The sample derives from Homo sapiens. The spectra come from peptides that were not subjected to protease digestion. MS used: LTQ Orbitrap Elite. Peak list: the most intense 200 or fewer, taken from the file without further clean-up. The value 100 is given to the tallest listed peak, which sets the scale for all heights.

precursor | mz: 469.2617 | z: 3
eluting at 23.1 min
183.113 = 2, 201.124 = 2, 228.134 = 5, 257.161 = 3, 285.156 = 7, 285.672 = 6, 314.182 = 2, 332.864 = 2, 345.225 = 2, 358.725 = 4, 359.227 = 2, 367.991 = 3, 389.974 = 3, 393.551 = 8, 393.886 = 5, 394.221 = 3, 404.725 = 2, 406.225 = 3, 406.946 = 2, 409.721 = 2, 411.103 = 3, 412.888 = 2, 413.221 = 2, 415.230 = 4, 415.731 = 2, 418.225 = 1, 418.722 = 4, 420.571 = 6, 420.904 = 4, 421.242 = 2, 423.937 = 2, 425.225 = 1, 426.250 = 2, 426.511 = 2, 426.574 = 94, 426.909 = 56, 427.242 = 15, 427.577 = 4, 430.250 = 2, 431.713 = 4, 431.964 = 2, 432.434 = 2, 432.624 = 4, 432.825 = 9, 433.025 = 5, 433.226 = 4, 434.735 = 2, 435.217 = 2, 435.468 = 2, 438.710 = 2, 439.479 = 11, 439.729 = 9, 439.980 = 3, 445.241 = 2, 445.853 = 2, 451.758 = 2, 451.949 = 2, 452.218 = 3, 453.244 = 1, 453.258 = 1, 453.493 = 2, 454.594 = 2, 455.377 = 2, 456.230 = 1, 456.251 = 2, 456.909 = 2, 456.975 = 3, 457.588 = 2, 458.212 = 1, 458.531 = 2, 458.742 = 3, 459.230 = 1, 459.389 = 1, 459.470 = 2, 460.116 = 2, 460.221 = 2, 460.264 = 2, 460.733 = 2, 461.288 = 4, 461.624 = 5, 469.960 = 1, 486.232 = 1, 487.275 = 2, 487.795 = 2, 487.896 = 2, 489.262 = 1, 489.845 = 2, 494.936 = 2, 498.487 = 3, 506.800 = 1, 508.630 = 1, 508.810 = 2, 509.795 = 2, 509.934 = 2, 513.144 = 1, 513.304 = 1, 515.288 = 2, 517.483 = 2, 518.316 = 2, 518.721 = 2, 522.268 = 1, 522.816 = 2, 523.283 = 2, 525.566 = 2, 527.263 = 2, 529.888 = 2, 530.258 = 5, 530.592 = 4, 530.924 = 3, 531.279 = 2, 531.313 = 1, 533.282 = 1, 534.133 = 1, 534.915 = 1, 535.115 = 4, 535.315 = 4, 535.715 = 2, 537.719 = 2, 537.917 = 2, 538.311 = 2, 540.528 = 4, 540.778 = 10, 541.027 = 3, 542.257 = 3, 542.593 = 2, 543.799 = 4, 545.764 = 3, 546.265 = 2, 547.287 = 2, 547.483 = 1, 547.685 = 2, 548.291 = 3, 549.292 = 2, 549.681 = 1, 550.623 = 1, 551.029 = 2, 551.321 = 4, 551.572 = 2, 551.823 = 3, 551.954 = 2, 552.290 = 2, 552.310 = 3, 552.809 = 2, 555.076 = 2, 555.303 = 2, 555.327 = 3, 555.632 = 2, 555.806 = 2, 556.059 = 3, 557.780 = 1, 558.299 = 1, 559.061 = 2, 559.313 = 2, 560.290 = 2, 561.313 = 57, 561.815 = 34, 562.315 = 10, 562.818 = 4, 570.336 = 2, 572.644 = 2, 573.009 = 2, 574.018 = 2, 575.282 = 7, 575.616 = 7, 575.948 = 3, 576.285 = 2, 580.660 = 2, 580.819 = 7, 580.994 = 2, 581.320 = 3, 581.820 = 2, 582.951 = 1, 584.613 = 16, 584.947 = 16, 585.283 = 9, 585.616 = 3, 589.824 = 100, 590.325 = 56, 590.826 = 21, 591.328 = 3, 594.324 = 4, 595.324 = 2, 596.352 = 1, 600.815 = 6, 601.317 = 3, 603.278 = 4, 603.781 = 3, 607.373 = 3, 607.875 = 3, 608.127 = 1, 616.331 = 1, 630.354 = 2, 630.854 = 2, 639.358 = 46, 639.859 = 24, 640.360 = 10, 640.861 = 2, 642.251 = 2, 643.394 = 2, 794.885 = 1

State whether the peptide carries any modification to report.
None.

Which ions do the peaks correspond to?
228.134 (b3); 257.161 (a4); 285.156 (b4); 285.672 (y5++); 314.182 (y6++); 345.225 (y3); 393.551 (y12+++); 393.886 (y12+++ isotope); 394.221 (y12+++ 2nd isotope); 406.225 (y8++); 409.721 (b10-H2O++); 418.722 (b10++); 426.574 (y13+++); 426.909 (y13+++ isotope); 427.242 (y13+++ 2nd isotope); 427.577 (y13+++ 3rd isotope); 434.735 (y9++); 522.268 (b12-H2O++); 531.279 (b12++); 538.311 (b6); 552.290 (int. PRGPSG); 552.310 (y11-H2O++); 552.809 (y11-H2O++ isotope); 561.313 (y11++); 561.815 (y11++ isotope); 562.315 (y11++ 2nd isotope); 562.818 (y11++ 3rd isotope); 570.336 (y5); 580.819 (y12-H2O++); 581.320 (y12-H2O++ isotope); 581.820 (y12-H2O++ 2nd isotope); 589.824 (y12++); 590.325 (y12++ isotope); 590.826 (y12++ 2nd isotope); 591.328 (y12++ 3rd isotope); 616.331 (b14++); 630.354 (y13-H2O++); 630.854 (y13-H2O++ isotope); 639.358 (y13++); 639.859 (y13++ isotope); 640.360 (y13++ 2nd isotope); 640.861 (y13++ 3rd isotope)

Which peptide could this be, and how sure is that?
#1 GAVGPRGPSGPQGIR | very strong, 99%